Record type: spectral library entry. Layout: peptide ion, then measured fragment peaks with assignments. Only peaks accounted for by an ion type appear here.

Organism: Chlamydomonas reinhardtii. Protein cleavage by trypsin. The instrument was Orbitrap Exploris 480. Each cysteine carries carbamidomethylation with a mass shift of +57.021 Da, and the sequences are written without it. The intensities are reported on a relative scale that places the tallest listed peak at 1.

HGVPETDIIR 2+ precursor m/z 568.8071
158.093, 0.02 (y1-NH3); 167.094, 0.03 (a2); 175.120, 0.10 (y1); 195.088, 0.44 (b2); 266.161, 0.03 (a3);
276.146, 0.26 (b3-H2O); 294.156, 0.32 (b3); 401.288, 0.10 (y3); 422.234, 0.03 (y7^2); 443.178, 0.03 (int PETD);
556.262, 0.02 (int PETDI); 559.804, 0.04 (prec-H2O^2); 617.364, 0.06 (y5); 736.328, 0.03 (b7); 746.405, 0.03 (y6);
826.434, 0.03 (y7-NH3); 843.459, 1.00 (y7); 849.414, 0.02 (b8); 942.528, 0.16 (y8); 999.549, 0.33 (y9)
How sure: 99%

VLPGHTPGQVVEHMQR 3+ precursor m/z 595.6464
175.120, 0.39 (y1); 185.165, 1.00 (a2); 213.160, 0.20 (b2); 283.140, 0.24 (int PGQ); 286.143, 0.17 (y4^2);
292.141, 0.32 (int PGH); 393.188, 0.36 (int PGHT); 434.219, 0.23 (y3); 524.929, 0.67 (y14^3); 525.262, 0.75 (y14^3+i);
571.278, 0.56 (y4); 590.799, 0.56 (y10^2); 641.322, 0.31 (y11^2); 700.320, 0.68 (y5); 777.886, 0.17 (y14-H2O^2);
786.889, 0.38 (y14^2); 799.389, 0.60 (y6); 898.457, 0.23 (y7); 1083.537, 0.19 (y9); 1180.592, 0.84 (y10);
1281.644, 0.17 (y11)
How sure: 99%

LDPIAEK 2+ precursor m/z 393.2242
129.103, 0.43 (y1-H2O); 130.087, 0.15 (y1-NH3); 147.113, 0.28 (y1); 201.124, 0.40 (a2); 229.119, 0.25 (b2);
279.169, 0.48 (y5^2); 347.193, 0.33 (y3); 411.224, 0.12 (int PIAE); 460.278, 0.20 (y4); 557.330, 1.00 (y5);
672.353, 0.17 (y6)
How sure: 98%

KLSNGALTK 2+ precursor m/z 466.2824
147.113, 0.36 (y1); 248.161, 0.33 (y2); 457.771, 0.22 (prec-NH3^2); 684.405, 0.16 (b7); 690.380, 1.00 (y7);
785.453, 0.14 (b8); 803.464, 0.67 (y8)
How sure: 99%